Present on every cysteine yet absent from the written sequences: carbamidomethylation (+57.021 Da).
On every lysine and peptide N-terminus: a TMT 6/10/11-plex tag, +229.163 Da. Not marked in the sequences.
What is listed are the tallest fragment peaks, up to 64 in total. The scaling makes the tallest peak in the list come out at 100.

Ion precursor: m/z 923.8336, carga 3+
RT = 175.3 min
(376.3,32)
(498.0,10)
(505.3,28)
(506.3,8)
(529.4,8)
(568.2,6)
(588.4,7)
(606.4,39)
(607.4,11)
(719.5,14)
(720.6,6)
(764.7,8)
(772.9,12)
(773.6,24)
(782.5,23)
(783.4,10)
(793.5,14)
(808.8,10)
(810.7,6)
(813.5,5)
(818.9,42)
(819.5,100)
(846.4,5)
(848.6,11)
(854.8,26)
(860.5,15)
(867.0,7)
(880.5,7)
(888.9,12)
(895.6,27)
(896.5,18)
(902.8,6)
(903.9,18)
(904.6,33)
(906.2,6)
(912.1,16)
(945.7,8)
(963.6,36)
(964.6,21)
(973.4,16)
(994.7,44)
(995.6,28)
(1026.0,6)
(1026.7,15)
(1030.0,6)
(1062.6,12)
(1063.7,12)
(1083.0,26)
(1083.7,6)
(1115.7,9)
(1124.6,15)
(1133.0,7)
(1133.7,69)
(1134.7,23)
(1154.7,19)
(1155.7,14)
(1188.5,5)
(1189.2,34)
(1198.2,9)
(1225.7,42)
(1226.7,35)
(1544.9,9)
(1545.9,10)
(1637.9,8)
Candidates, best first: {"QGNGPVLVCAPSNIAVDQ(+0.98)LTEK": 0.98}
Mods: deamidation on Q18; Molecular formula: C114[13C]8H203N29[15N]2O39S; Matched intensity: 65%; Cleavages seen: 14 of 21; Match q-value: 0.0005; Species: Homo sapiens; Precursor neutral mass: 2768.479 Da; Stretches of unproven order: Q1-N3, G4-V6, P11-I14
Labelled peaks:
  376.3 y1
  498.0 b8^2
  505.3 y2
  506.3 y2 iso1
  529.4 b3
  588.4 y3-H2O
  606.4 y3
  607.4 y3 iso1
  719.5 y4
  720.6 y4 iso1
  772.9 y12^2
  782.5 b6
  783.4 b6 iso1
  808.8 y13^2
  818.9 b14^2
  848.6 y5
  854.8 b15^2
  888.9 y14^2
  895.6 b7
  896.5 b7 iso1
  903.9 b16^2
  945.7 y6-H2O
  963.6 y6
  964.6 y6 iso1
  994.7 b8 or y16^2
  1026.0 b18^2
  1062.6 y7
  1083.0 b19^2
  1083.7 y18-H2O^2
  1115.7 y8-H2O
  1133.0 b20^2
  1133.7 y8
  1134.7 y8 iso1
  1154.7 b9
  1155.7 b9 iso1
  1225.7 b10
  1226.7 b10 iso1
  1544.9 y12
  1545.9 y12 iso1

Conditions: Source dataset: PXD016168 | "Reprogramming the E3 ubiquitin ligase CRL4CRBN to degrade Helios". Taxonomy: Homo sapiens. Conditions of this sample: run type: fraction series; strain: Jurkat; material: cells; health: T-cell acute lymphoblastic leukemia cell line; time: 4 hours; tmt channels: vehicle (DMSO) x3, ALV1 1 µM, ALV2 1 µM; fraction: 24. Peptides were produced with trypsin as the protease. Spectra from Orbitrap Fusion Lumos, fragmentation method CID. MS2 resolution: low (0.5 m/z tolerance).